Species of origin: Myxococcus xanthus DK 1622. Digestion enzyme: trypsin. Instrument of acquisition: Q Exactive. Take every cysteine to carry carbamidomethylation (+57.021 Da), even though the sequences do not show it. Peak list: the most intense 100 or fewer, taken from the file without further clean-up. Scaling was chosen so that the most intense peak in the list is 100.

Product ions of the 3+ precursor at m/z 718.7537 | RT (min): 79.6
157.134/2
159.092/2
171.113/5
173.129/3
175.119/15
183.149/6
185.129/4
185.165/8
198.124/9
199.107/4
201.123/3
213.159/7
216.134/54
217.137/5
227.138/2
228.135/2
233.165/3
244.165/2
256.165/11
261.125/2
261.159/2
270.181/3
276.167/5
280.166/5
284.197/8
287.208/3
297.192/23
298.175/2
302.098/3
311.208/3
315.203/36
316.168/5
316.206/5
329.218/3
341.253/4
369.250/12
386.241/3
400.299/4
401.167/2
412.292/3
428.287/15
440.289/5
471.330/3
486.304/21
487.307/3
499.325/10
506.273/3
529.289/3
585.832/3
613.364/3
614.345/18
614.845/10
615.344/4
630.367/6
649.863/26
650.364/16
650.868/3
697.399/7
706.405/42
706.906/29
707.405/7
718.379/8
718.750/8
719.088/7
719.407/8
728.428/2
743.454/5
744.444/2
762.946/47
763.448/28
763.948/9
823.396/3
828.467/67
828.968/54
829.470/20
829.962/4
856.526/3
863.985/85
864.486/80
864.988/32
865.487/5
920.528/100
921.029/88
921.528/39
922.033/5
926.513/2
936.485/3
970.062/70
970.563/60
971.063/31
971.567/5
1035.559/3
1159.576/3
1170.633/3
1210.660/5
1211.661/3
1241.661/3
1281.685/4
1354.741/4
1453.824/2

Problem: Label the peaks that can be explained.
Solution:
| m/z | ion |
|---|---|
| 175.119 | y1 |
| 276.167 | y2 |
| 486.304 | y4 |
| 728.428 | y6 |
| 585.832 | y11++ |
| 614.345 | y12++ |
| 649.863 | y13++ |
| 706.405 | y14++ |
| 762.946 | y15++ |
| 828.467 | y16++ |
| 863.985 | y17++ |
| 920.528 | y18++ |
| 970.062 | y19++ |
| 216.134 | b2 |
| 315.203 | b3 |
| 428.287 | b4 |
| 499.325 | b5 |
| 630.367 | b6 |
| 743.454 | b7 |
| 856.526 | b8 |
| 1210.660 | y12-NH3 |
| 1281.685 | y13-NH3 |
| 697.399 | y14-H2O++ |
| 198.124 | b2-H2O |
| 199.107 | b2-NH3 |
| 297.192 | b3-H2O |
| 298.175 | b3-NH3 |
| 287.208 | a3 |
| 471.330 | a5 |
| 718.750 | prec+++ |
| 157.134 | int LA-CO |
| 185.129 | int LA |
| 185.165 | int VL-CO |
| 213.159 | int VL |
| 316.168 | int LAM |
| 341.253 | int KVL |
| 412.292 | int KVLA |
| 217.137 | b2 isotope |
| 316.206 | b3 isotope |
| 487.307 | y4 isotope |
| 614.845 | y12++ isotope |
| 615.344 | y12++ 2nd isotope |
| 650.364 | y13++ isotope |
| 650.868 | y13++ 2nd isotope |
| 706.906 | y14++ isotope |
| 707.405 | y14++ 2nd isotope |
| 719.088 | prec+++ isotope |
| 763.448 | y15++ isotope |
| 763.948 | y15++ 2nd isotope |
| 828.968 | y16++ isotope |
| 829.470 | y16++ 2nd isotope |
| 864.486 | y17++ isotope |
| 864.988 | y17++ 2nd isotope |
| 865.487 | y17++ 3rd isotope |
| 921.029 | y18++ isotope |
| 921.528 | y18++ 2nd isotope |
| 922.033 | y18++ 3rd isotope |
| 970.563 | y19++ isotope |
| 971.063 | y19++ 2nd isotope |
| 971.567 | y19++ 3rd isotope |
| 1211.661 | y12-NH3 isotope |

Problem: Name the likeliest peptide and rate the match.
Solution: SKVLAMILAGGAGTRLEPLTR (high, 99%)
Looks chimeric with: LGLVGAGVTILPPDKTDPSFR (3+, m/z 718.40): b2 171.113, b3 284.197, b5 440.289, y4 506.273, y10 1159.576